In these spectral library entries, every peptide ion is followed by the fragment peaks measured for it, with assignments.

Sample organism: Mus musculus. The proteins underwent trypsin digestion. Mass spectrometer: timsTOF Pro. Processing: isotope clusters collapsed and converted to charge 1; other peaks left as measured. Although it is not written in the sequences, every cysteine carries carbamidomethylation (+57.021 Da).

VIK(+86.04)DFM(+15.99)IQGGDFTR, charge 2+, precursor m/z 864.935
330.1647 1 internal K(+86.04)D
423.2315 1 y(3)
427.2907 6 b(3)
542.3181 4 b(4)
595.2798 2 y(5)
652.3028 11 y(6)
689.3835 3 b(5)
780.3621 11 y(7)
836.4218 5 b(6)
893.4453 6 y(8)
949.5019 4 b(7)
1040.4812 4 y(9)
1077.5629 3 b(8)
1187.5452 4 y(10)
1302.5775 6 y(11)
1452.7128 1 y(12)-CH4SO
1499.6969 1
1516.7101 21 y(12)
1629.7844 3 y(13)
1664.8590 3
1710.8474 5
1713.8430 2
1728.8588 100 precursor
Probability correct: 90%